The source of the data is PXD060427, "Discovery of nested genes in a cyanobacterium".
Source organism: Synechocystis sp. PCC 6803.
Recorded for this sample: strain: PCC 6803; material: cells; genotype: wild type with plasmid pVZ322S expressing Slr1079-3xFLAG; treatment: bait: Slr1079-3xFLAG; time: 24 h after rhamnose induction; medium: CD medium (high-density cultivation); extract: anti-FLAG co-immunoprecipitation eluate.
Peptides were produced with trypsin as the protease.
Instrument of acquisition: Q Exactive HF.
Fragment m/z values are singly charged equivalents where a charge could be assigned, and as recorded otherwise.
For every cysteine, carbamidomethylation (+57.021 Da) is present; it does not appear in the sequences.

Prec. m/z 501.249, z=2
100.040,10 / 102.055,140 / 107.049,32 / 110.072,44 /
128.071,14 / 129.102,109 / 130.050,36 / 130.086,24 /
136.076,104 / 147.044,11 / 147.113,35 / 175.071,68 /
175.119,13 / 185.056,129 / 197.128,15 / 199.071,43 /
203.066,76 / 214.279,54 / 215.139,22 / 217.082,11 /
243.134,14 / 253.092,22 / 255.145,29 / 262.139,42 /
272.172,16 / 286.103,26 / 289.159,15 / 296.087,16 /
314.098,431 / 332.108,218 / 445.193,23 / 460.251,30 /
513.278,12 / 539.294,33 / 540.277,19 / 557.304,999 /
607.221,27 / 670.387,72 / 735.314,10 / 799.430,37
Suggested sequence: DSEIPTSPR
How sure: 0.99
PTMs: none | Theoretical neutral mass: 1000.4825 Da | Cleavages seen: 6 of 8 | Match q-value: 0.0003 | Protein: Photosystem I reaction center subunit III (psaF, P29256) | Observed mass: 1000.483 Da
Ions assigned:
100.040,10 <?> / 102.055,140 <E immonium> / 107.049,32 <?> / 110.072,44 <?> /
128.071,14 <?> / 129.102,109 <?> / 130.050,36 <?> / 130.086,24 <?> /
136.076,104 <?> / 147.044,11 <?> / 147.113,35 <?> / 175.071,68 <a2> /
175.119,13 <y1> / 185.056,129 <b2-18> / 197.128,15 <?> / 199.071,43 <int. SE-18> /
203.066,76 <b2> / 214.279,54 <?> / 215.139,22 <int. EI-28> / 217.082,11 <int. SE> /
243.134,14 <int. EI> / 253.092,22 <?> / 255.145,29 <y2-17> / 262.139,42 <?> /
272.172,16 <y2> / 286.103,26 <?> / 289.159,15 <?> / 296.087,16 <?> /
314.098,431 <b3-18> / 332.108,218 <b3> / 445.193,23 <b4> / 460.251,30 <y4> /
513.278,12 <?> / 539.294,33 <y5-18> / 540.277,19 <y5-17> / 557.304,999 <y5> /
607.221,27 <?> / 670.387,72 <y6> / 735.314,10 <?> / 799.430,37 <y7>